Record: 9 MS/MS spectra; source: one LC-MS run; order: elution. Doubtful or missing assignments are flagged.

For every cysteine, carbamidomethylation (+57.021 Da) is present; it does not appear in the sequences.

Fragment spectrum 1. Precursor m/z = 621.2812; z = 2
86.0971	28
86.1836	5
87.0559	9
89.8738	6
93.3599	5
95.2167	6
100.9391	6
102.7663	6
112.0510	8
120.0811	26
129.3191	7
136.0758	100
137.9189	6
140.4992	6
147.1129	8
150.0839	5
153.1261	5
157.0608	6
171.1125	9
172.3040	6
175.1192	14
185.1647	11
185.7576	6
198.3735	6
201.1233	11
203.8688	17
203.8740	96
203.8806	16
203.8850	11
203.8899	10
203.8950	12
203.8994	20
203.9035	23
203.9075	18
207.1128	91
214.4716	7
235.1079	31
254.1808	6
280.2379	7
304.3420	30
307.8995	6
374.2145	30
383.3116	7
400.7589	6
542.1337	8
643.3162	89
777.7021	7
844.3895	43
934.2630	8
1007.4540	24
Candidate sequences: not identified

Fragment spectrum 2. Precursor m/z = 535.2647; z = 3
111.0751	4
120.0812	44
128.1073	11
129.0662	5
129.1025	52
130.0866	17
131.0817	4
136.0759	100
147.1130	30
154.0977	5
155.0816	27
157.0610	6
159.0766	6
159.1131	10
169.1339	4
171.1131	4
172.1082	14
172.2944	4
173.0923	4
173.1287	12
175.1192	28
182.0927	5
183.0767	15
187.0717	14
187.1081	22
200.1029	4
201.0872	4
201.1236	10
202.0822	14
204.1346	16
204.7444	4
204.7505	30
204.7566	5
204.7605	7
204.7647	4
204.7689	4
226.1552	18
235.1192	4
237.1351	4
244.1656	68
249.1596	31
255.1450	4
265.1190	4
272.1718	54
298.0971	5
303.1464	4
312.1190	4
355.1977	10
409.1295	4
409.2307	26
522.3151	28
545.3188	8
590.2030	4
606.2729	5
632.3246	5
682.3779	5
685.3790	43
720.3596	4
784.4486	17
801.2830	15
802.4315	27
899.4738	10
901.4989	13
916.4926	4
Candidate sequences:
1. IYECHVGIASTEPK (strong, 90%)
Modified residues: only the fixed ones
Formula: C70H110N18O23S
Precursor error: +0.7 ppm
Order not shown by the fragments: I1-H5, G7-I8, A9-T11
Labelled peaks:
* 129.1025 = y1-18
* 130.0866 = y1-17
* 136.0759 = Y immonium
* 147.1130 = y1
* 187.1081 = y3^2
* 226.1552 = y2-18
* 244.1656 = y2
* 249.1596 = a2
* 355.1977 = y3-18
* 590.2030 = int(YECH)
* 632.3246 = y6
* 802.4315 = y8
* 901.4989 = y9

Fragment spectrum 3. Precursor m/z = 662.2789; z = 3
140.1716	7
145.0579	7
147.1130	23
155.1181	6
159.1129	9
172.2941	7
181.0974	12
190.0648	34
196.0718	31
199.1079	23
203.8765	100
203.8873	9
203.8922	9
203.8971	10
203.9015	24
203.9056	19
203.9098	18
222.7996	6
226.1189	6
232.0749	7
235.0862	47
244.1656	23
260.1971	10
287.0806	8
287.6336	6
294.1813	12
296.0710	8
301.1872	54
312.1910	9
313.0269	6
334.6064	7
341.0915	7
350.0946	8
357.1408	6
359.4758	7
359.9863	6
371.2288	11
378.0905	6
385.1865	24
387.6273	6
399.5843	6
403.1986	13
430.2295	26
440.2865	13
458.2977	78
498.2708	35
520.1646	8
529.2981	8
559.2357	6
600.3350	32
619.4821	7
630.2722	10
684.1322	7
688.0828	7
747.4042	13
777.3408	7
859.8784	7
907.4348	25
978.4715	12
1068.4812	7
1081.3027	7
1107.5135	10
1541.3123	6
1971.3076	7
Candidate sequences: no peptide assigned

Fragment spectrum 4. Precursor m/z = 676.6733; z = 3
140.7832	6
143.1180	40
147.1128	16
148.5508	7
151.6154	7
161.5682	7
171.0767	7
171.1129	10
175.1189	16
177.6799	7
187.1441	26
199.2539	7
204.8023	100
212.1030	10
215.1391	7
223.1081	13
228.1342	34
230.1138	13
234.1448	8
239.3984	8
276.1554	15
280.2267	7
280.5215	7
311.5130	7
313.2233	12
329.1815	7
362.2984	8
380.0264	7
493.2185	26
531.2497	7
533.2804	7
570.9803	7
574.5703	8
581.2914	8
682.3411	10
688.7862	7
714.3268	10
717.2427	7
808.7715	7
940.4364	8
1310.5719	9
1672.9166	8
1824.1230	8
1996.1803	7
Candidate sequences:
1. GLGIVQTAYANGNSTAYAEK (strong, 90%)
Modified residues: none
Formula: C88H138N24O31
Precursor error: +1.0 ppm
Order not shown by the fragments: G1-L2, I4-N11, G12-S14, A16-A18
Labelled peaks:
* 143.1180 = a2
* 147.1128 = y1
* 171.1129 = b2
* 228.1342 = b3
* 276.1554 = y2
* 329.1815 = y3-18
* 581.2914 = y5
* 682.3411 = y6
* 940.4364 = y9

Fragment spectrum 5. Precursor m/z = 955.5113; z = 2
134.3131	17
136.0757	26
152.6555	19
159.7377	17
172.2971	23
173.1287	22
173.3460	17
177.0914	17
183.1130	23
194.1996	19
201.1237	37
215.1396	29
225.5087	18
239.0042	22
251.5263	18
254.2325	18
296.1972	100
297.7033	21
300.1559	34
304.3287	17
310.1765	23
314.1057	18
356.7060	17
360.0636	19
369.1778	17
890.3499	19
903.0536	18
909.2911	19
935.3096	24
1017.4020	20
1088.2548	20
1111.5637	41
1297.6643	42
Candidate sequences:
1. VTLADISVGCNLLMLYK (strong, 90%)
Modified residues: only the fixed ones
Formula: C85H144N20O25S2
Precursor error: +1.4 ppm
Order not shown by the fragments: V1-T2, L3-I6, S7-V8, G9-L15, Y16-K17
Labelled peaks:
* 136.0757 = Y immonium
* 173.1287 = a2
* 183.1130 = b2-18
* 201.1237 = b2
* 296.1972 = b3-18
* 300.1559 = int(LAD)
* 310.1765 = y2
* 1111.5637 = y9
* 1297.6643 = y11

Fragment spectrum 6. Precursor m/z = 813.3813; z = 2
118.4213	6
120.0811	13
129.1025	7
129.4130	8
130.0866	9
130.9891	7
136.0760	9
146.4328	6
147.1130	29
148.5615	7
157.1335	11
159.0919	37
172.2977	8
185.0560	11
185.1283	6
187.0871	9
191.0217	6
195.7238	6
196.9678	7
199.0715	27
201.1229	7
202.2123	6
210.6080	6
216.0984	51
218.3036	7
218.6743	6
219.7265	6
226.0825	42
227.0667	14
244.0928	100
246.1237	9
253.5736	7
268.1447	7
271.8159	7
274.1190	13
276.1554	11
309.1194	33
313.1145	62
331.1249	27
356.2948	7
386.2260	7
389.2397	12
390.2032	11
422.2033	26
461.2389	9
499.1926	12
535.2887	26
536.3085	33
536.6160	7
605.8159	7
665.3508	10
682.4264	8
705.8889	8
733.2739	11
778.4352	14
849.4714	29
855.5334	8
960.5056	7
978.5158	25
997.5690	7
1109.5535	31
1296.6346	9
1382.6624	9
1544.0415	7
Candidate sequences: no confident match

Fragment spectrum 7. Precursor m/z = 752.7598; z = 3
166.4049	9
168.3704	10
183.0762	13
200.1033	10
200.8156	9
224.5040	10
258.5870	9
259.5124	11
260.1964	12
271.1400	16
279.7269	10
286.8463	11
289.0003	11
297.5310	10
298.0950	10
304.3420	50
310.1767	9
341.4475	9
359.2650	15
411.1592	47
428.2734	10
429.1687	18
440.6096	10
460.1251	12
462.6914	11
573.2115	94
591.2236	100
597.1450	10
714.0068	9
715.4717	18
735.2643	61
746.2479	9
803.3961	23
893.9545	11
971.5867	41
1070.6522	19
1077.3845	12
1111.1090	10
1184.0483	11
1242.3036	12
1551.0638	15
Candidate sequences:
1. TQEM(+15.99)LLALAQAVANATAALVLK (strong, 90%)
Modified residues: oxidation on M4
Formula: C99H174N26O31S
Precursor error: +0.7 ppm
Order not shown by the fragments: T1-A7, L8-A11, A13-A15, T16-L19, L21-K22
Labelled peaks:
* 260.1964 = y2
* 359.2650 = y3
* 715.4717 = y7
* 803.3961 = b7
* 971.5867 = y10
* 1070.6522 = y11

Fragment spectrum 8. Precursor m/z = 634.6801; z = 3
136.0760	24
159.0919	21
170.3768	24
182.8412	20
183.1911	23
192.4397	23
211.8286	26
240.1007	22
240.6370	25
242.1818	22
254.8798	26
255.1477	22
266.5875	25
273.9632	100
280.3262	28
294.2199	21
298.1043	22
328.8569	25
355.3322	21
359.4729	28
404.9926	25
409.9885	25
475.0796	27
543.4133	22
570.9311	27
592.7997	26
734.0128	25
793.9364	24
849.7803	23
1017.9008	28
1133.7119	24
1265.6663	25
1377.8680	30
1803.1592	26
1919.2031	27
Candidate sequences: unassigned

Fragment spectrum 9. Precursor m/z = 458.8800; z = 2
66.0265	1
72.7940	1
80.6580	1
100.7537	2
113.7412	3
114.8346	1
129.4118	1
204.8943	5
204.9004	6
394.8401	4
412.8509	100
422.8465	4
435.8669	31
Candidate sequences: no reliable match

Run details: The peptides result from digestion with trypsin. Source instrument: Q Exactive.